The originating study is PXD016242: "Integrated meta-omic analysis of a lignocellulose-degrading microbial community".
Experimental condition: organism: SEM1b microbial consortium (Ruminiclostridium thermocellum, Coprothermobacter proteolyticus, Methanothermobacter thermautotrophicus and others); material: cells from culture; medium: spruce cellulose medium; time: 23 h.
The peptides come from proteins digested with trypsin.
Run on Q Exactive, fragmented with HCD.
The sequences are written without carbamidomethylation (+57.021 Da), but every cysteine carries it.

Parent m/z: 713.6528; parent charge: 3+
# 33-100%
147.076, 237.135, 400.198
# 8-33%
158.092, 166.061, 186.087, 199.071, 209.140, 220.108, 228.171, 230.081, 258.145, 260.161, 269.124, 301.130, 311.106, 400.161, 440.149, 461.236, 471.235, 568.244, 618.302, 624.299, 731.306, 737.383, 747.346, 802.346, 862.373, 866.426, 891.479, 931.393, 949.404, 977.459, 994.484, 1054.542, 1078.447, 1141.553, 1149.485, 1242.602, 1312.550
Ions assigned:
y1	147.08
a2	209.14
b2	237.14
y2	260.16
internal-HY	301.13
internal-YM(+15.99)	311.11
b3	400.20
internal-YM(+15.99)E	440.15
b4	471.24
internal-KYM(+15.99)E	568.24
b5	618.30
b6	747.35
b7	862.37
b8-18	931.39
b8	949.40
b9	1078.45
b10	1149.49
b11	1312.55
Peptide matches:
* VHYAFEDSEAYKYM(+15.99)EIQ	very high
Chemical formula: C97H135N21O32S
Share of listed intensity explained: 60%
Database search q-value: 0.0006
Protein's organism: Methanothermobacter thermautotrophicus
Stretches of unproven order: V1-H2, K12-E15